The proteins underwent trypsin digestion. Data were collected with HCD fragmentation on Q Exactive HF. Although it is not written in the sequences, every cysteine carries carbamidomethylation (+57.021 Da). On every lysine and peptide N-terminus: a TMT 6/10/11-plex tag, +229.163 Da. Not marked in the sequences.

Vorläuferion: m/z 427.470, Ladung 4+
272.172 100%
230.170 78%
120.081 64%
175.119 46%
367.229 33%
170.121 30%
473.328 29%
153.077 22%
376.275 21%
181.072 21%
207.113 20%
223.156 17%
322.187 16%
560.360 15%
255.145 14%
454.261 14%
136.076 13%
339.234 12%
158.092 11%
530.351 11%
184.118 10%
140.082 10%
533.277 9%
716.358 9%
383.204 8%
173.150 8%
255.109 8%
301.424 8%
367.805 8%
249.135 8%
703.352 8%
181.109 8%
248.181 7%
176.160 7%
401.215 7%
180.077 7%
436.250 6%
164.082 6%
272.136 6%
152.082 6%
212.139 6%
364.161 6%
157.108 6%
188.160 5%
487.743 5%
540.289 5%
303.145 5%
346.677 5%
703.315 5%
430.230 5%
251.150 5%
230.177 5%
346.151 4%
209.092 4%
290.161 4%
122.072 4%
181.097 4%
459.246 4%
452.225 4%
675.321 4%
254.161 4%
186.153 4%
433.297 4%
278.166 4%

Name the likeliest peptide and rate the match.
HSFDDRYREPR (0.99)

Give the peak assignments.
- 120.081: F immonium
- 136.076: Y immonium
- 157.108: y1-H2O
- 158.092: y1-NH3
- 175.119: y1
- 184.118: b1++
- 230.170: whole tag
- 254.161: y2-H2O
- 255.145: y2-NH3
- 272.136: internal DR
- 272.172: y2
- 339.234: a1
- 367.229: b1
- 383.204: y3-H2O
- 401.215: y3
- 430.230: y6-NH3++
- 436.250: b2-H2O
- 454.261: b2
- 487.743: y7-NH3++
- 540.289: y4-NH3
- 703.352: y5-NH3
- 716.358: b4